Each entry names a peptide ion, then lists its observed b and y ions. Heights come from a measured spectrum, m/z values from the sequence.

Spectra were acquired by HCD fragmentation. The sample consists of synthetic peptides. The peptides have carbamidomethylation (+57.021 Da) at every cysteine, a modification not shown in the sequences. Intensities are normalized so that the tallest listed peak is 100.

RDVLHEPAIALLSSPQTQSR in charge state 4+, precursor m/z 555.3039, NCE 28
m/z 175.119; rel_int 1; ion y1,
m/z 262.151; rel_int 2; ion y2,
m/z 311.177; rel_int 3; ion b5^2,
m/z 358.688; rel_int 44; ion y6^2,
m/z 368.205; rel_int 1; ion b10^3,
m/z 375.698; rel_int 7; ion b6^2,
m/z 390.210; rel_int 3; ion y3,
m/z 402.204; rel_int 6; ion y7^2,
m/z 405.900; rel_int 1; ion b11^3,
m/z 424.225; rel_int 2; ion b7^2,
m/z 443.594; rel_int 1; ion b12^3,
m/z 459.743; rel_int 10; ion b8^2,
m/z 472.605; rel_int 2; ion b13^3,
m/z 484.288; rel_int 2; ion b4,
m/z 491.257; rel_int 13; ion y4,
m/z 516.285; rel_int 20; ion b9^2,
m/z 551.804; rel_int 100; ion b10^2,
m/z 608.346; rel_int 56; ion b11^2,
m/z 619.316; rel_int 9; ion y5,
m/z 621.347; rel_int 3; ion b5,
m/z 664.888; rel_int 11; ion b12^2,
m/z 708.404; rel_int 5; ion b13^2,
m/z 716.369; rel_int 44; ion y6,
m/z 734.910; rel_int 1; ion y14^2,
m/z 750.389; rel_int 8; ion b6,
m/z 751.920; rel_int 1; ion b14^2,
m/z 803.401; rel_int 8; ion y7,
m/z 890.433; rel_int 14; ion y8,
m/z 918.479; rel_int 1; ion b8,
m/z 1003.517; rel_int 1; ion y9,
m/z 1031.550; rel_int 1; ion y19^2,
m/z 1031.563; rel_int 1; ion b9,
m/z 1102.600; rel_int 2; ion b10,
m/z 1215.684; rel_int 1; ion b11

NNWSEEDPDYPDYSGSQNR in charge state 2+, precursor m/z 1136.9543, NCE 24
m/z 175.119; rel_int 4; ion y1,
m/z 229.093; rel_int 20; ion b2,
m/z 289.162; rel_int 5; ion y2,
m/z 415.172; rel_int 30; ion b3,
m/z 417.220; rel_int 4; ion y3,
m/z 502.204; rel_int 10; ion b4,
m/z 504.252; rel_int 3; ion y4,
m/z 561.274; rel_int 12; ion y5,
m/z 631.247; rel_int 4; ion b5,
m/z 648.306; rel_int 19; ion y6,
m/z 699.800; rel_int 1; ion y12^2,
m/z 757.313; rel_int 1; ion y13^2,
m/z 760.290; rel_int 9; ion b6,
m/z 811.369; rel_int 11; ion y7,
m/z 875.317; rel_int 29; ion b7,
m/z 886.356; rel_int 1; ion y15^2,
m/z 926.396; rel_int 3; ion y8,
m/z 929.872; rel_int 1; ion y16^2,
m/z 972.369; rel_int 1; ion b8,
m/z 1022.911; rel_int 12; ion y17^2,
m/z 1023.449; rel_int 100; ion y9,
m/z 1079.933; rel_int 2; ion y18^2,
m/z 1087.396; rel_int 6; ion b9,
m/z 1186.512; rel_int 17; ion y10,
m/z 1250.460; rel_int 22; ion b10,
m/z 1301.539; rel_int 4; ion y11,
m/z 1347.512; rel_int 1; ion b11,
m/z 1398.592; rel_int 63; ion y12,
m/z 1462.539; rel_int 2; ion b12,
m/z 1513.619; rel_int 17; ion y13,
m/z 1625.603; rel_int 3; ion b13,
m/z 1642.662; rel_int 7; ion y14,
m/z 1712.635; rel_int 1; ion b14,
m/z 1771.704; rel_int 4; ion y15,
m/z 1858.736; rel_int 8; ion y16

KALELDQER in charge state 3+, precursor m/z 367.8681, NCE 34
m/z 175.119; rel_int 100; ion y1,
m/z 200.139; rel_int 8; ion b2,
m/z 216.614; rel_int 1; ion y3^2,
m/z 274.127; rel_int 1; ion y4^2,
m/z 304.162; rel_int 36; ion y2,
m/z 313.223; rel_int 31; ion b3,
m/z 432.220; rel_int 66; ion y3,
m/z 442.266; rel_int 49; ion b4,
m/z 547.247; rel_int 55; ion y4,
m/z 555.350; rel_int 9; ion b5,
m/z 660.331; rel_int 4; ion y5,
m/z 670.377; rel_int 3; ion b6

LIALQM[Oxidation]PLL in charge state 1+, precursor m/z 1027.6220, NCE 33
m/z 227.175; rel_int 40; ion b2,
m/z 245.186; rel_int 18; ion y2,
m/z 298.213; rel_int 100; ion b3,
m/z 342.239; rel_int 75; ion y3,
m/z 411.297; rel_int 24; ion b4,
m/z 489.274; rel_int 42; ion y4,
m/z 539.355; rel_int 18; ion b5,
m/z 617.333; rel_int 11; ion y5,
m/z 686.391; rel_int 19; ion b6

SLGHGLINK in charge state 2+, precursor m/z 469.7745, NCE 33
m/z 147.113; rel_int 56; ion y1,
m/z 201.123; rel_int 41; ion b2,
m/z 258.145; rel_int 9; ion b3,
m/z 261.156; rel_int 82; ion y2,
m/z 341.206; rel_int 65; ion y6^2,
m/z 369.716; rel_int 83; ion y7^2,
m/z 374.240; rel_int 25; ion y3,
m/z 395.204; rel_int 27; ion b4,
m/z 426.259; rel_int 24; ion y8^2,
m/z 452.225; rel_int 51; ion b5,
m/z 487.324; rel_int 13; ion y4,
m/z 544.345; rel_int 100; ion y5,
m/z 565.309; rel_int 100; ion b6,
m/z 678.393; rel_int 36; ion b7,
m/z 681.404; rel_int 25; ion y6,
m/z 738.426; rel_int 99; ion y7,
m/z 792.436; rel_int 12; ion b8,
m/z 851.510; rel_int 3; ion y8

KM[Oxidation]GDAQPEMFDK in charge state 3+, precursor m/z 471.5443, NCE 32
m/z 147.113; rel_int 71; ion y1,
m/z 167.083; rel_int 1; ion b3^2,
m/z 224.597; rel_int 3; ion b4^2,
m/z 260.115; rel_int 11; ion b5^2,
m/z 262.140; rel_int 37; ion y2,
m/z 276.138; rel_int 5; ion b2,
m/z 333.159; rel_int 3; ion b3,
m/z 335.149; rel_int 3; ion y5^2,
m/z 383.676; rel_int 54; ion y6^2,
m/z 409.208; rel_int 48; ion y3,
m/z 448.186; rel_int 42; ion b4,
m/z 519.223; rel_int 67; ion b5,
m/z 540.249; rel_int 54; ion y4,
m/z 569.248; rel_int 8; ion y10^2,
m/z 647.282; rel_int 20; ion b6,
m/z 669.291; rel_int 30; ion y5,
m/z 766.344; rel_int 100; ion y6

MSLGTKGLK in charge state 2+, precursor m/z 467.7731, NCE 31
m/z 147.113; rel_int 17; ion y1,
m/z 219.080; rel_int 37; ion b2,
m/z 317.218; rel_int 16; ion y3,
m/z 358.737; rel_int 28; ion y7^2,
m/z 402.253; rel_int 30; ion y8^2,
m/z 445.313; rel_int 10; ion y4,
m/z 546.361; rel_int 11; ion y5,
m/z 603.382; rel_int 96; ion y6,
m/z 716.466; rel_int 63; ion y7,
m/z 803.499; rel_int 100; ion y8

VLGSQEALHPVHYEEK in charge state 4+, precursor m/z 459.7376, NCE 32
m/z 147.113; rel_int 55; ion y1,
m/z 213.160; rel_int 32; ion b2,
m/z 276.155; rel_int 37; ion y2,
m/z 353.164; rel_int 4; ion y5^2,
m/z 405.198; rel_int 7; ion y3,
m/z 451.224; rel_int 63; ion y7^2,
m/z 451.226; rel_int 63; ion y11^3,
m/z 519.754; rel_int 40; ion y8^2,
m/z 568.261; rel_int 26; ion y4,
m/z 611.814; rel_int 29; ion y10^2,
m/z 676.336; rel_int 42; ion y11^2,
m/z 705.320; rel_int 37; ion y5,
m/z 740.365; rel_int 12; ion y12^2,
m/z 783.881; rel_int 8; ion y13^2,
m/z 804.389; rel_int 23; ion y6,
m/z 812.392; rel_int 24; ion y14^2,
m/z 901.441; rel_int 100; ion y7,
m/z 1038.500; rel_int 16; ion y8,
m/z 1222.621; rel_int 4; ion y10

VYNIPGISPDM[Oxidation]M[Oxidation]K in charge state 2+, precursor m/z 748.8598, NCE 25
m/z 147.113; rel_int 1; ion y1,
m/z 263.139; rel_int 9; ion b2,
m/z 294.148; rel_int 1; ion y2,
m/z 377.182; rel_int 69; ion b3,
m/z 441.184; rel_int 2; ion y3,
m/z 490.266; rel_int 15; ion b4,
m/z 504.230; rel_int 13; ion y9^2,
m/z 556.211; rel_int 1; ion y4,
m/z 560.772; rel_int 3; ion y10^2,
m/z 587.319; rel_int 1; ion b5,
m/z 617.794; rel_int 1; ion y11^2,
m/z 644.340; rel_int 1; ion b6,
m/z 653.263; rel_int 7; ion y5,
m/z 699.326; rel_int 1; ion y12^2,
m/z 740.295; rel_int 9; ion y6,
m/z 757.424; rel_int 3; ion b7,
m/z 844.456; rel_int 2; ion b8,
m/z 853.379; rel_int 1; ion y7,
m/z 910.401; rel_int 4; ion y8,
m/z 1007.454; rel_int 100; ion y9,
m/z 1056.536; rel_int 1; ion b10,
m/z 1120.538; rel_int 3; ion y10,
m/z 1203.571; rel_int 1; ion b11,
m/z 1234.581; rel_int 3; ion y11,
m/z 1397.644; rel_int 1; ion y12

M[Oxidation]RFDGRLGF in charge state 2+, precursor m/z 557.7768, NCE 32
m/z 166.086; rel_int 100; ion y1,
m/z 223.108; rel_int 12; ion y2,
m/z 304.144; rel_int 3; ion b2,
m/z 336.192; rel_int 4; ion y3,
m/z 390.185; rel_int 8; ion b6^2,
m/z 446.727; rel_int 3; ion b7^2,
m/z 475.237; rel_int 7; ion b8^2,
m/z 549.314; rel_int 52; ion y5,
m/z 566.239; rel_int 22; ion b4,
m/z 664.341; rel_int 14; ion y6,
m/z 811.410; rel_int 36; ion y7